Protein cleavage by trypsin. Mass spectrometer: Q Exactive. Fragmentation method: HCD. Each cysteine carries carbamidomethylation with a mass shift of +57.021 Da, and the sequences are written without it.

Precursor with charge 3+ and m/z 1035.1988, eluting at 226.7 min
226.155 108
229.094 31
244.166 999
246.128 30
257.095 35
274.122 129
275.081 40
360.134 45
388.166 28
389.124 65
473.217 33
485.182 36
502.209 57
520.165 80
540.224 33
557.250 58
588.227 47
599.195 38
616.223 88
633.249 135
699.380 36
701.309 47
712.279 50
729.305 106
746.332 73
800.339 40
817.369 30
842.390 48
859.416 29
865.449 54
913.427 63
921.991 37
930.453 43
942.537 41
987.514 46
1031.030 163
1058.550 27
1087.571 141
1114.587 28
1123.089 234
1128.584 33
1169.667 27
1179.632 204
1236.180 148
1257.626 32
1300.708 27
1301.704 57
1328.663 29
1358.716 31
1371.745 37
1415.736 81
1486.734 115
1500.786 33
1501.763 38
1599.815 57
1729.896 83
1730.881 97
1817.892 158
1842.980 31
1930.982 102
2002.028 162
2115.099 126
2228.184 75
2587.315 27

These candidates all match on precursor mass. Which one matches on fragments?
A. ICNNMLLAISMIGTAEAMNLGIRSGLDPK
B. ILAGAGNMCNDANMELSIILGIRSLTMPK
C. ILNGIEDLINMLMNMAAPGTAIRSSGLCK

Best fit: A
b and y ions matched: 26 for A, 1 for B and 0 for C.

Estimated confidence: high, 99%
Fragment ions:
y2	244.166
y22^2+	1123.089
y23^2+	1179.632
y20^2+	1031.030
y24^2+	1236.180
y21^2+	1087.571
b5	633.249
b2	274.122
y2-H2O	226.155
b6-NH3	729.305
b5-NH3	616.223
y17	1729.896
y27^2+	1415.736
int. CNNM	520.165
b6	746.332
int. CNN	389.124
b8-NH3	913.427
b4	502.209
y25^2+	1301.704
y17^2+	865.449
b7-NH3	842.390
y19^2+	987.514
int. NNM	360.134
b8	930.453
y9	942.537
int. CN	275.081
y13	1371.745
y18^2+	921.991
b4-NH3	485.182
int. NNML	473.217
y14	1500.786
y26^2+	1358.716
y18	1842.980
int. NN	229.094
a2	246.128
b7	859.416
b3	388.166
y22-NH3^2+	1114.587
y12	1300.708
y11	1169.667